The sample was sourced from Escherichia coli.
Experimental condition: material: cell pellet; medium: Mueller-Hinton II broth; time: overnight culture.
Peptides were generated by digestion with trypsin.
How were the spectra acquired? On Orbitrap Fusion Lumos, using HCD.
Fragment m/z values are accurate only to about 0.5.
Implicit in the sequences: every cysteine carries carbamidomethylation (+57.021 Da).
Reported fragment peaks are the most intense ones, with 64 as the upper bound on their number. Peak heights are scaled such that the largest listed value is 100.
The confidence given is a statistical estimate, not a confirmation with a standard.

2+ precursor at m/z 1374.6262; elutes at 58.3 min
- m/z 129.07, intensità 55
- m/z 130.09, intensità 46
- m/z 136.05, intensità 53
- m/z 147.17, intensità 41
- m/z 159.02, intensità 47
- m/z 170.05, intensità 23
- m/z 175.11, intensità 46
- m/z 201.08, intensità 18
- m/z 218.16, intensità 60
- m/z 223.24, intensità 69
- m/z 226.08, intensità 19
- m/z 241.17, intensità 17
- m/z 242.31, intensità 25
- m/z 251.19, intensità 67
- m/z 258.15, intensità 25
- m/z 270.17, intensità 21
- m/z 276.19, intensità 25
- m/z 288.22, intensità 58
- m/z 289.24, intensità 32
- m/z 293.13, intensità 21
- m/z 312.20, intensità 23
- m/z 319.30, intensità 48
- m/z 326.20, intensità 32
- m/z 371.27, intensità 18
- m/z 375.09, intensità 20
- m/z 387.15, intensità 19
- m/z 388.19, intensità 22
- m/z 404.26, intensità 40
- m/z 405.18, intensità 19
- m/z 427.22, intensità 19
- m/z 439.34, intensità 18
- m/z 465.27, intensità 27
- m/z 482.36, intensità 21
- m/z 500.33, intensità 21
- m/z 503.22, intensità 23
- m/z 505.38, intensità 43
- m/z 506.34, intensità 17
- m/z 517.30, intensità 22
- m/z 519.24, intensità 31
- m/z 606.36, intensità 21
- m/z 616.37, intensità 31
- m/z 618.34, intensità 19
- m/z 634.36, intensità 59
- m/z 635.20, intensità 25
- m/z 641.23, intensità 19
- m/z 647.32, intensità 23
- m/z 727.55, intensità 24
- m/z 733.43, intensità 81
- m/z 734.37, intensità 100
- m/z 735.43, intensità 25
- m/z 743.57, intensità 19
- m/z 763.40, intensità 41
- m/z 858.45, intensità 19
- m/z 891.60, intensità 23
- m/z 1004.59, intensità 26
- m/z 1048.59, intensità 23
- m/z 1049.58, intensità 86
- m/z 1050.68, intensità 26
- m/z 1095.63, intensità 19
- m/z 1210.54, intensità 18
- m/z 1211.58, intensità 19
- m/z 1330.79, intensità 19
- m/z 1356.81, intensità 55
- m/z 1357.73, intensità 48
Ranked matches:
1. SYVDCQDKVDELYELQEEWTAK - 99%
Chemical formula: C120H178N28O44S; Precursor mass error: +3.9 ppm; Bond coverage: 12 of 21; Protein match: Glycogen phosphorylase (glgP, P0AC86); Location: 762-783; Protein's organism: Escherichia coli; Residues the ladder does not order: S1-Y2, V3-D4, C5-V9, E11-E14
Identified fragments:
- m/z 129.07, intensità 55 <y1-H2O>
- m/z 130.09, intensità 46 <unassigned>
- m/z 136.05, intensità 53 <immonium Y>
- m/z 147.17, intensità 41 <y1>
- m/z 159.02, intensità 47 <immonium W>
- m/z 170.05, intensità 23 <unassigned>
- m/z 175.11, intensità 46 <unassigned>
- m/z 201.08, intensità 18 <unassigned>
- m/z 218.16, intensità 60 <y2>
- m/z 223.24, intensità 69 <a2>
- m/z 226.08, intensità 19 <unassigned>
- m/z 241.17, intensità 17 <unassigned>
- m/z 242.31, intensità 25 <unassigned>
- m/z 251.19, intensità 67 <b2>
- m/z 258.15, intensità 25 <unassigned>
- m/z 270.17, intensità 21 <unassigned>
- m/z 276.19, intensità 25 <unassigned>
- m/z 288.22, intensità 58 <unassigned>
- m/z 289.24, intensità 32 <unassigned>
- m/z 293.13, intensità 21 <unassigned>
- m/z 312.20, intensità 23 <unassigned>
- m/z 319.30, intensità 48 <y3>
- m/z 326.20, intensità 32 <unassigned>
- m/z 371.27, intensità 18 <unassigned>
- m/z 375.09, intensità 20 <unassigned>
- m/z 387.15, intensità 19 <unassigned>
- m/z 388.19, intensità 22 <unassigned>
- m/z 404.26, intensità 40 <unassigned>
- m/z 405.18, intensità 19 <unassigned>
- m/z 427.22, intensità 19 <unassigned>
- m/z 439.34, intensità 18 <unassigned>
- m/z 465.27, intensità 27 <b4>
- m/z 482.36, intensità 21 <unassigned>
- m/z 500.33, intensità 21 <unassigned>
- m/z 503.22, intensità 23 <unassigned>
- m/z 505.38, intensità 43 <y4>
- m/z 506.34, intensità 17 <y4 M+1>
- m/z 517.30, intensità 22 <unassigned>
- m/z 519.24, intensità 31 <unassigned>
- m/z 606.36, intensità 21 <unassigned>
- m/z 616.37, intensità 31 <y5-H2O>
- m/z 618.34, intensità 19 <unassigned>
- m/z 634.36, intensità 59 <y5>
- m/z 635.20, intensità 25 <y5 M+1>
- m/z 641.23, intensità 19 <unassigned>
- m/z 647.32, intensità 23 <unassigned>
- m/z 727.55, intensità 24 <unassigned>
- m/z 733.43, intensità 81 <unassigned>
- m/z 734.37, intensità 100 <unassigned>
- m/z 735.43, intensità 25 <unassigned>
- m/z 743.57, intensità 19 <unassigned>
- m/z 763.40, intensità 41 <y6>
- m/z 858.45, intensità 19 <unassigned>
- m/z 891.60, intensità 23 <y7>
- m/z 1004.59, intensità 26 <y8>
- m/z 1048.59, intensità 23 <unassigned>
- m/z 1049.58, intensità 86 <unassigned>
- m/z 1050.68, intensità 26 <unassigned>
- m/z 1095.63, intensità 19 <b9>
- m/z 1210.54, intensità 18 <b10>
- m/z 1211.58, intensità 19 <unassigned>
- m/z 1330.79, intensità 19 <unassigned>
- m/z 1356.81, intensità 55 <unassigned>
- m/z 1357.73, intensità 48 <unassigned>